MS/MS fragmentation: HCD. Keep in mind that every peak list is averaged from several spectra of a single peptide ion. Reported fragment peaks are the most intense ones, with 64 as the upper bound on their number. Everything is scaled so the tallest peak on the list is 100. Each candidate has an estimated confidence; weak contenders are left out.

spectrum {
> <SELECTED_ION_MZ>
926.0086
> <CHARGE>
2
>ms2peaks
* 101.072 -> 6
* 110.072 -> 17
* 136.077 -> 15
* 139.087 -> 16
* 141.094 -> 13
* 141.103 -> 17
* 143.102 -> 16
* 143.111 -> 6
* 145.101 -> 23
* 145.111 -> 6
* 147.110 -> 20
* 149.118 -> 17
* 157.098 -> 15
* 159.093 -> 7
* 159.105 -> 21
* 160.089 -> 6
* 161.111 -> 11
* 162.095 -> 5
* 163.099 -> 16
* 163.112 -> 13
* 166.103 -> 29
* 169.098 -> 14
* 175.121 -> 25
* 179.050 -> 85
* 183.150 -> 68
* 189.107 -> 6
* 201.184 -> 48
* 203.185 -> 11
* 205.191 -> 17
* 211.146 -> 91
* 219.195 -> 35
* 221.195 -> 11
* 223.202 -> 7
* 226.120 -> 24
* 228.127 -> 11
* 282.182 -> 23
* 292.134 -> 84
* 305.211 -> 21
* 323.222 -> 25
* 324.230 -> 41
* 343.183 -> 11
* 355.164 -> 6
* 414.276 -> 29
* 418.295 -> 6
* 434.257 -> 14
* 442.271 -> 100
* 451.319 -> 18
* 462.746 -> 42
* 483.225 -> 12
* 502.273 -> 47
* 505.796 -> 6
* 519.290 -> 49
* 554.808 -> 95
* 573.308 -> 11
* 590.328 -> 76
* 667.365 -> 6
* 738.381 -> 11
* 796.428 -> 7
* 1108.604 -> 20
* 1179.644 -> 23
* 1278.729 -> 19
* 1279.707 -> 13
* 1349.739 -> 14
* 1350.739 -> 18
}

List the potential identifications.
(+304.21)-HPQEQLAAVAPLLC(+57.02)
Match confidence: 99%

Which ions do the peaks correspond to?
imm Q at 101.072, imm H at 110.072, y1 at 179.050, int(APL) at 282.182, y2 at 292.134, tag ion at 305.211, int(PLL) at 324.230, int(PQE) at 355.164, a1 at 414.276, b1 at 442.271, int(PQEQ) at 483.225, y4 at 502.273, b7++ at 554.808, y5 at 573.308, b8++ at 590.328, b4 at 796.428, b7 at 1108.604, b8 at 1179.644, b9 at 1278.729, b10 at 1349.739, b10 isotope at 1350.739